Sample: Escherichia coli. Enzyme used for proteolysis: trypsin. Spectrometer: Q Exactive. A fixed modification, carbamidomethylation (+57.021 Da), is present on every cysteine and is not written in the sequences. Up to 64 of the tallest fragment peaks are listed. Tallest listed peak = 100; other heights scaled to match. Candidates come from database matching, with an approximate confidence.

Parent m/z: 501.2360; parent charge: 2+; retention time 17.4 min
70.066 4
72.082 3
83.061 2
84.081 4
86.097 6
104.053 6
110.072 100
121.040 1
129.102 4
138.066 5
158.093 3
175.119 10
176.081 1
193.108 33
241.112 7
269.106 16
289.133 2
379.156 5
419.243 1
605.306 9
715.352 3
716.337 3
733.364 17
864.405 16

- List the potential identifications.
  #1 HMQGELMR, 99%

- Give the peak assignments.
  [(86.10, "imm(L/I)"), (104.05, "imm(M)"), (110.07, "imm(H)"), (158.09, "y1-NH3"), (175.12, "y1"), (241.11, "a2"), (269.11, "b2"), (289.13, "y2-NH3"), (379.16, "b3-H2O"), (419.24, "y3"), (605.31, "y5"), (715.35, "y6-H2O"), (716.34, "y6-NH3"), (733.36, "y6"), (864.41, "y7")]

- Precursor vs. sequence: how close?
  By calculation the m/z is 501.2364, which means an error of -0.8 ppm.

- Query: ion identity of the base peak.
  The ion imm(H) accounts for m/z 110.072: the immonium ion of histidine.

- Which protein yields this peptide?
  Methyl-accepting chemotaxis protein I (tsr, P02942), residues 258 to 265.

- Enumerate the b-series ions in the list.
  b2.